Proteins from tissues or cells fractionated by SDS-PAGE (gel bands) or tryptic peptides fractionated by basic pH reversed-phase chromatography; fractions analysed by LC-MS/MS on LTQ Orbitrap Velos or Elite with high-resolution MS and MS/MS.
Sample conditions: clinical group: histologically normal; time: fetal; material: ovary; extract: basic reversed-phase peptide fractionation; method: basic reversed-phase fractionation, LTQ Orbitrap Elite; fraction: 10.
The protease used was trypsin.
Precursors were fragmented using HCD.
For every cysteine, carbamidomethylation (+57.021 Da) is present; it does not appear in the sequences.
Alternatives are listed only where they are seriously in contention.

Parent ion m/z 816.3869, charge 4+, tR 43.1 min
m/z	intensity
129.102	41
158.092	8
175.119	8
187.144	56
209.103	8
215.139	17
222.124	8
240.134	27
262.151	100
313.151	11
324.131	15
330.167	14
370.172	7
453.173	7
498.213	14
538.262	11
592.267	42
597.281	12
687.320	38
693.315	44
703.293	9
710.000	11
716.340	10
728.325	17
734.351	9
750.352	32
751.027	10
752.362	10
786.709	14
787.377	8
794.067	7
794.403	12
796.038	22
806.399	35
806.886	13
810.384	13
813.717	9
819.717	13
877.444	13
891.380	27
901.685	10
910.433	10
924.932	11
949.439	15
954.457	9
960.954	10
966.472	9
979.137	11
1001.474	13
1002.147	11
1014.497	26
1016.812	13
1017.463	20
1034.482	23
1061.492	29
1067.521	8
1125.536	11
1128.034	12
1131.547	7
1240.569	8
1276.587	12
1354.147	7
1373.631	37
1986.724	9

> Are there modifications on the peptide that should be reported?
Modifications to report: none.

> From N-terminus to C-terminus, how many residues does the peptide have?
Number of residues: 29.

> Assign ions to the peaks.
175.119 y1+
262.151 y2+
592.267 y6+
693.315 y7+
806.399 y8+
877.444 y9+
1014.497 y10+
949.439 y17++
1034.482 y19++
1016.812 y27+++
215.139 b2+
330.167 b3+
538.262 b5+
910.433 b8+
1067.521 b18++
750.352 b19+++
796.038 b20+++
819.717 b21+++
158.092 y1-NH3+
1354.147 y24-H2O++
1001.474 b17-NH3++
187.144 a2+
209.103 int AH
324.131 int DAH
453.173 int DAHE
498.213 int LHCS

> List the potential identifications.
TLDAHEDKVWGLHCSRLDDHALTGASDSR (99%)

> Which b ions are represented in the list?
b2, b3, b5, b8, b18, b19, b20 and b21.

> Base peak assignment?
Identity of m/z 262.151: y2+ - the last 2 residues (SR), charge 1+.

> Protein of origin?
Transducin beta-like protein 3 (TBL3, Q12788), residues 600 to 628.

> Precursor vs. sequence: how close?
theoretical_mz=816.3878; error=-1.1 ppm.